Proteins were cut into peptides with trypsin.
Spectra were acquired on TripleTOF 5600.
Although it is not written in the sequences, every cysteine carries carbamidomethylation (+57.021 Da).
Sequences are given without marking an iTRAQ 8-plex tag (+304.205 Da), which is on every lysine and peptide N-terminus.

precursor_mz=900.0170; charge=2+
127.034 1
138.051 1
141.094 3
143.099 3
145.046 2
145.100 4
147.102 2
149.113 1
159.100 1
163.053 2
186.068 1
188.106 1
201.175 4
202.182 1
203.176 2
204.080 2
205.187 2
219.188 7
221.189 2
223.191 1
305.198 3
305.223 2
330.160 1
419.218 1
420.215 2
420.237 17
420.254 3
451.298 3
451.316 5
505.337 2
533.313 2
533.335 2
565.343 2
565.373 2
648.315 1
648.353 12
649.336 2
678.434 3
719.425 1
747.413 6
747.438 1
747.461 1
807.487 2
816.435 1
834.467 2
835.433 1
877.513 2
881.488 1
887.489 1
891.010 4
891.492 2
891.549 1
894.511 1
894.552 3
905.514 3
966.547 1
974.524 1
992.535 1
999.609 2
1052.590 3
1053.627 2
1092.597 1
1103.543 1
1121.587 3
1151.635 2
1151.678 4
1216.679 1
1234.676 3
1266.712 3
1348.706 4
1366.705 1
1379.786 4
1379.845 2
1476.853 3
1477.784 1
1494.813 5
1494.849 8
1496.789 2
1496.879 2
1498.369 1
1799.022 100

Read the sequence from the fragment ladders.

Charge 2+ and m/z 900.0170 put the neutral mass of the precursor at 1798.019 Da.

With water plus a proton (19.018) as the starting point, the y ladder from the C-terminus reads:
y1 451.316: +432.298 = K(+304.21)
y3 678.434: +227.118 = tentatively L/I + N, or Q + V, order unknown
y4 807.487: +129.053 = E
y5 894.511: +87.024 = S
y7 1052.590: +158.079 = tentatively A + S, or G + T, order unknown
y8 1151.678: +99.088 = V
y10 1379.786: +228.108 = tentatively D + L/I, or E + V, or M + P, order unknown
Interval from the last y ion to the full peptide (MH+): 419.24 = D with the terminal +304.21

b series, N-terminal residue first, counted from a proton (1.007):
b1 420.237: +419.230 = D with the terminal +304.21
b2 533.313: +113.076 = L/I
b3 648.353: +115.040 = D
b4 747.413: +99.060 = V

So far the sequence reads DLDV[158.079]SE[227.118]K, with masses in place of the unread parts. Each L may be isoleucine.

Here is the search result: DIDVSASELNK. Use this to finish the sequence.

The gap of 158.079 is SA, calculated 158.069.
The gap of 227.118 is LN, calculated 227.127.
Its calculated mass is 1797.993 Da, and the precursor gives 1798.019.

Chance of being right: 99%
Fragment assignments: b1 = 420.237, b3 = 648.353, b4 = 747.413, y1 = 451.316, b10 = 1348.706, y8 = 1151.678, y10 = 1379.786, parent-H2O++ = 891.010, y7 = 1052.590, y3 = 678.434, parent-NH3++ = 891.492, b2 = 533.313, b5 = 834.467, y4 = 807.487, a2 = 505.337, b5-H2O = 816.435, b6-H2O = 887.489, a4 = 719.425, b7 = 992.535, y5 = 894.511, b8-H2O = 1103.543, b7-H2O = 974.524